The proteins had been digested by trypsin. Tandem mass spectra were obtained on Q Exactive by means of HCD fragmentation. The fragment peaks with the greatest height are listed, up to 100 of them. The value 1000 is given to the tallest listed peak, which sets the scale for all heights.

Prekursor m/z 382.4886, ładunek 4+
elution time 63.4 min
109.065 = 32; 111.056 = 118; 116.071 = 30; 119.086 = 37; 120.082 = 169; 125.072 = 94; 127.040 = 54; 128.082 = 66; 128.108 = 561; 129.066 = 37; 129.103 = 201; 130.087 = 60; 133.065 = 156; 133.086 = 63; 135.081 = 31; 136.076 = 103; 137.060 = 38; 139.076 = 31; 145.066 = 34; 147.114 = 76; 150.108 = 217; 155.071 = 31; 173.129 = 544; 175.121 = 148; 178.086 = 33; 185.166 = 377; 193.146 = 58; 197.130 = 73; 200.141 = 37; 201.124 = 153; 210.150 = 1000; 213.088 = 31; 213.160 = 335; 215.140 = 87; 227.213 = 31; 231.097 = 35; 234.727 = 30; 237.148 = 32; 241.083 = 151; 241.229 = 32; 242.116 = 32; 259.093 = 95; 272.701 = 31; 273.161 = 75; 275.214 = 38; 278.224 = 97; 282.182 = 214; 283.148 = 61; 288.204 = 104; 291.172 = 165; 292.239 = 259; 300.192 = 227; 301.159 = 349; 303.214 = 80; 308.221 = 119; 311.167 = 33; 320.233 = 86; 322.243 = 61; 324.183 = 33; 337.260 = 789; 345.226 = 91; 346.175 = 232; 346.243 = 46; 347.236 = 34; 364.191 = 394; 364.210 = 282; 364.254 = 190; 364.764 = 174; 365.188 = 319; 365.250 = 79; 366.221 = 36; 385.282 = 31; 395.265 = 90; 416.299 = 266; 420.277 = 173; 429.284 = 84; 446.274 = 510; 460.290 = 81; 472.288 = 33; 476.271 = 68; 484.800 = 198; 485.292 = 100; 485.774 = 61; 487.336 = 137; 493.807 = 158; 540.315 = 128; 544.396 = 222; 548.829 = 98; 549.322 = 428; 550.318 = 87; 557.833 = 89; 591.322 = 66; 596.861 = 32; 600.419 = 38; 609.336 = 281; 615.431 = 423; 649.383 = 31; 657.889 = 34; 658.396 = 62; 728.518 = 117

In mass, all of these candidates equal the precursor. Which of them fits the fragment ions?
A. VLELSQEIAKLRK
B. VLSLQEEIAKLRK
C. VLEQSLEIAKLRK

VLSLQEEIAKLRK (B). Match counts for b and y ions: 12 for A, 15 for B and 12 for C.

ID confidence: near certain
Marked peaks: 129.103 -> y1-H2O, 130.087 -> y1-NH3, 147.114 -> y1, 185.166 -> a2, 200.141 -> y3-NH3 2+, 213.160 -> b2, 272.701 -> y4 2+, 282.182 -> b3-H2O, 300.192 -> b3, 303.214 -> y2, 308.221 -> y5 2+, 364.764 -> y6 2+, 395.265 -> b4-H2O, 416.299 -> y3, 420.277 -> y7-H2O 2+, 429.284 -> y7 2+, 484.800 -> y8-H2O 2+, 485.292 -> y8-NH3 2+, 493.807 -> y8 2+, 544.396 -> y4, 548.829 -> y9-H2O 2+, 549.322 -> y9-NH3 2+, 557.833 -> y9 2+, 615.431 -> y5, 649.383 -> y11-NH3 2+, 657.889 -> y11 2+, 728.518 -> y6